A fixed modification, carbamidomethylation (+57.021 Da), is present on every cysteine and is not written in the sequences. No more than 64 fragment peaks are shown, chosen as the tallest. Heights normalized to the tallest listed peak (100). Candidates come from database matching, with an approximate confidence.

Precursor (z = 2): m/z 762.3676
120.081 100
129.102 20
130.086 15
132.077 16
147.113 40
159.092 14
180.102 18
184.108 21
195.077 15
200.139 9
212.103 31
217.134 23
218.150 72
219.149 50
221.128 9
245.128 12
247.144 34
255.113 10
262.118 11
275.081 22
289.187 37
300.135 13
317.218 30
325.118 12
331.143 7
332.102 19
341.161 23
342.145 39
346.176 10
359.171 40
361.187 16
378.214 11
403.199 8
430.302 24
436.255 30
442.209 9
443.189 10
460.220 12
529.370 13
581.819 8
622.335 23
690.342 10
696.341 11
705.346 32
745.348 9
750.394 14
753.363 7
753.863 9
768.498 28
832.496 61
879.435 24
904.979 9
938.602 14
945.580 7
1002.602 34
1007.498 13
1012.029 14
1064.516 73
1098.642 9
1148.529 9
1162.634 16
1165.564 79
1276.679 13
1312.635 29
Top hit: NPFTGQEQWFAAK
How sure: almost certain, 99%
Modifications: none | Formula: C71H98N18O20 | Explained intensity: 63% | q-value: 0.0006 | Protein match: DNA-binding protein (PHG287, Q7WX55) | Location: 116-128 | Organism: Cupriavidus necator | Observed mass: 1522.721 Da | Order not fixed by the main ion series: none
What each peak is: imm. F = 120.081; y1-H2O = 129.102; y1-NH3 = 130.086; y1 = 147.113; imm. W = 159.092; a2 = 184.108; b2-NH3 = 195.077; y2-H2O = 200.139; b2 = 212.103; internal PF-CO = 217.134; y2 = 218.150; internal PF = 245.128; y3 = 289.187; b3-H2O = 341.161; b3-NH3 = 342.145; internal PFT = 346.176; b3 = 359.171; internal PFTG = 403.199; y4 = 436.255; b4-H2O = 442.209; b4-NH3 = 443.189; b4 = 460.220; y5 = 622.335; y12-H2O(2+) = 696.341; y12(2+) = 705.346; y6 = 750.394; precursor-H2O(2+) = 753.363; precursor-H2O(2+) 13C = 753.863; y7 = 879.435; y8 = 1007.498; y9 = 1064.516; y10-NH3 = 1148.529; y10 = 1165.564; y11 = 1312.635

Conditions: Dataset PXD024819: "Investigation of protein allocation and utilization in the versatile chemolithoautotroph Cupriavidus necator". The sample was obtained from Cupriavidus necator H16. Sample details: strain: H16 (DSM 428); genome: GCA_000009285.2; material: whole cells; setting: chemostat steady state; medium: minimal medium, ammonium limitation (fructose carbon source); dilution rate: 0.25 per hour. Proteins were cut into peptides with trypsin. How were the spectra acquired? On Q Exactive HF, using HCD.